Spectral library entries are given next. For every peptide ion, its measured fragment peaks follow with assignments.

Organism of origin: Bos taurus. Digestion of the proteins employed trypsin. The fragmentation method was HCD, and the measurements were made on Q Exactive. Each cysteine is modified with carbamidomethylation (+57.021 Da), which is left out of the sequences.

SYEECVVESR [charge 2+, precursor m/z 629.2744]
145.0606;11.9
147.1124;10.6
148.0603;23.5
172.0721;18.4
173.0559;24.5
173.1284;5.1
175.1193;7.3 y1
182.0809;8.6
183.1132;7.0
185.1646;10.5
186.0868;8.9
187.1077;10.1
190.0820;17.1
200.1404;4.4
201.1230;6.0 internal VE-CO
213.0325;4.3
213.1599;6.1
217.4242;6.2
217.4498;22.7
223.1075;100.0 a2
228.1340;8.5
229.1173;7.2 internal VE
240.1335;4.6
244.0930;6.8
244.1292;5.2
251.1030;24.8 b2
258.1466;4.3
259.0925;5.9 internal EE
261.1458;5.6
262.1512;23.9 y2
283.1034;32.4
301.1133;38.3
303.9955;7.9
333.2174;4.3
337.1529;4.9
368.1175;5.0
372.1871;5.5
380.1457;8.2 b3
380.1993;4.9
382.1703;7.8
391.1923;14.6 y3
400.1820;11.5
401.1141;6.0
490.2620;26.8 y4
500.1785;4.2
589.3258;20.6 y5
589.7269;5.7
607.1932;5.9
616.2074;6.9
634.7237;6.1
643.7251;5.0
685.2563;5.5
699.2630;4.9
700.2636;7.4
749.3605;32.5 y6
755.2888;4.2
775.2614;4.8
775.7791;4.5
815.7947;4.8
860.3905;4.2 y7-H2O
878.4014;33.2 y7
989.4399;8.0 y8-H2O
1007.4468;36.9 y8
1014.5643;9.4
Posterior probability: 99%

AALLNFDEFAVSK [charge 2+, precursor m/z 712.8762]
143.0818;8.6 b2
147.1125;14.8 y1
159.0914;9.9
175.1197;8.0
185.1650;9.5
199.1804;11.5
201.1240;16.8
211.1432;8.6
213.1597;7.6
215.1036;7.3
215.1394;12.5
215.6057;100.0
228.1343;9.0
229.1187;10.4
234.1447;14.3 y2
237.1224;6.7
241.1544;9.1
242.1548;6.9
243.1329;6.8
256.1659;35.2 b3
258.1447;9.8 internal AVS
259.0923;8.1
260.0976;8.5
263.3893;6.5
269.1467;6.9
293.8824;6.9
304.0035;22.7
404.2489;8.0 y4
456.3165;6.9
676.3682;10.2
743.3966;7.2
769.3865;8.9
795.3870;13.3 y7
805.4197;11.7
818.4205;7.4
856.4885;9.1
942.4560;23.8 y8
1005.5334;17.4
1051.5699;8.5
1056.4941;31.5 y9
1169.5864;23.5 y10
Posterior probability: 99%

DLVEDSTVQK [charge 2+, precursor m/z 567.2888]
147.1128;43.5 y1
157.0972;10.1
157.1334;5.6
175.1193;6.7
183.1129;7.4
187.0714;7.5
201.1233;100.0 a2
204.1347;5.0
218.1497;8.5
219.1494;8.8
225.1237;5.9
229.1183;68.2 b2
242.1500;14.7
243.0958;6.0
244.1665;10.3
257.1619;6.0 y2-H2O
258.1447;8.9 y2-NH3
260.1969;13.8
275.1707;13.6 y2
286.1411;8.1
294.1472;5.1
303.9896;11.6
328.1869;7.3 b3
332.1615;5.7
342.1635;14.2
344.1450;5.6 internal VED
355.1616;9.0
365.2195;8.2
373.2809;5.8
374.2387;6.1 y3
377.2138;14.2
424.2242;9.0
479.7436;5.6
488.3088;5.5
488.7436;6.6
502.2299;6.7
514.2792;18.5
517.2569;24.1
519.2261;5.4
536.2516;7.6
549.2655;18.9
557.7912;10.7
562.3202;15.9 y5
600.3400;6.9
621.7833;12.1
644.3004;13.0
661.3419;46.8
677.3474;28.2 y6
759.3250;30.5
760.3187;45.9
788.3796;10.2 y7-H2O
806.3884;66.5 y7
829.4055;19.2
847.4414;21.7
872.4156;15.1
873.4123;52.4
893.4024;28.1
905.4582;41.9 y8
958.5063;15.0
959.4921;6.8
976.4902;6.5
985.5017;5.8
986.4930;28.9
1033.5093;13.1
Posterior probability: 99%

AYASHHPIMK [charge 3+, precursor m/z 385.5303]
147.1129;36.4 y1
159.0912;11.3
175.1198;16.8
207.1129;100.0 a2
211.1446;7.4
216.2907;18.4
216.3174;68.5
219.1488;33.9
225.0983;10.5
235.1087;23.0 b2
243.0940;8.2
247.1435;9.2
253.5219;6.9
258.6570;8.0
265.2375;6.8
275.1264;9.7
278.1530;28.9 y2
278.7179;7.1
294.1482;16.6
295.1046;7.2
296.1362;10.4 internal ASH
303.9869;24.4
308.1691;8.5
343.7411;7.8
376.6998;11.0
381.7074;19.3 y6++
382.1991;8.2
391.2385;10.1 y3
393.6987;18.9
405.1989;11.8
425.2234;21.6 y7++
433.1952;26.8 internal ASHH
459.2177;16.7
460.7447;48.2 y8++
461.2405;16.3
488.2903;30.7 y4
506.1914;7.5
508.7240;10.9
523.2191;39.4
526.2980;15.1
542.2729;11.3 y9++
606.2892;26.9
607.3387;15.9
613.2593;8.1
625.3516;19.3 y5
670.2857;29.0
747.3716;7.6
774.3784;10.2
956.0482;7.8
Posterior probability: 99%